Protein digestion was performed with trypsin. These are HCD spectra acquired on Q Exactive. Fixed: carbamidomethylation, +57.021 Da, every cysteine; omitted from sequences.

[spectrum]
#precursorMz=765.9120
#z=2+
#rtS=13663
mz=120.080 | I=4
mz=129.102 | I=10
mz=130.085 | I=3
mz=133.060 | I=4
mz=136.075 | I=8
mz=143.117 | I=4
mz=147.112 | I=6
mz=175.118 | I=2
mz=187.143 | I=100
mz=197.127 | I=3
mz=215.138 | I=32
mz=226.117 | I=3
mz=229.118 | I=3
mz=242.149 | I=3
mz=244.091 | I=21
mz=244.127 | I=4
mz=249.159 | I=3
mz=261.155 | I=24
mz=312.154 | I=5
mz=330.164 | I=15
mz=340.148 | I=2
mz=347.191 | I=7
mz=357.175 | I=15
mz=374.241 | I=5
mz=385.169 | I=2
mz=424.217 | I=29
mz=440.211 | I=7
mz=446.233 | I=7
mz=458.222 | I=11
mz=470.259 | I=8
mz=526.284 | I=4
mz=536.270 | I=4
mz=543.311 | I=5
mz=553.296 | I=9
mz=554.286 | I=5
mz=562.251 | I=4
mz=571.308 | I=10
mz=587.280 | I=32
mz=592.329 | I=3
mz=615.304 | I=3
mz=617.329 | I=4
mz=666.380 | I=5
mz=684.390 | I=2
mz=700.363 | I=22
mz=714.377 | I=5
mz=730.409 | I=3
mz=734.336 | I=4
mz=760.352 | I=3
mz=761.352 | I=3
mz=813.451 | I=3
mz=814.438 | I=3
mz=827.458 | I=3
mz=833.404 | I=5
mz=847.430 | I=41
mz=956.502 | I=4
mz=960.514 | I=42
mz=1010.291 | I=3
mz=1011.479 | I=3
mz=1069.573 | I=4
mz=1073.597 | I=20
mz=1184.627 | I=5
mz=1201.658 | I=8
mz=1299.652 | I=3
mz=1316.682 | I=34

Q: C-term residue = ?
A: That is lysine (K).

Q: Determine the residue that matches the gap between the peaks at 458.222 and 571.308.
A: A residue mass of 113.084, that of leucine or isoleucine (L/I), matches the observed gap of 113.086.

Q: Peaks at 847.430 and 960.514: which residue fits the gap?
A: A gap of 113.084 fits leucine or isoleucine (L/I), residue mass 113.084.

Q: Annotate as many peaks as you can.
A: 120.080 -> immonium F, 129.102 -> y1-H2O, 130.085 -> y1-NH3, 136.075 -> immonium Y, 147.112 -> y1, 187.143 -> a2, 197.127 -> b2-H2O, 215.138 -> b2, 229.118 -> internal LD, 242.149 -> internal QL, 244.091 -> internal DQ, 244.127 -> y2-NH3, 261.155 -> y2, 312.154 -> b3-H2O, 330.164 -> b3, 357.175 -> internal LDQ, 374.241 -> internal LLF, 424.217 -> y3, 440.211 -> b4-H2O, 458.222 -> b4, 470.259 -> internal LDQL, 543.311 -> a5, 553.296 -> b5-H2O, 571.308 -> b5, 587.280 -> y4, 666.380 -> b6-H2O, 684.390 -> b6, 700.363 -> y5, 813.451 -> b7-H2O, 814.438 -> b7-NH3, 847.430 -> y6, 960.514 -> y7, 1073.597 -> y8, 1184.627 -> y9-NH3, 1201.658 -> y9, 1299.652 -> y10-NH3, 1316.682 -> y10

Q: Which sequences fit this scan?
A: {"TLDQLLFLYYNK": "99%"}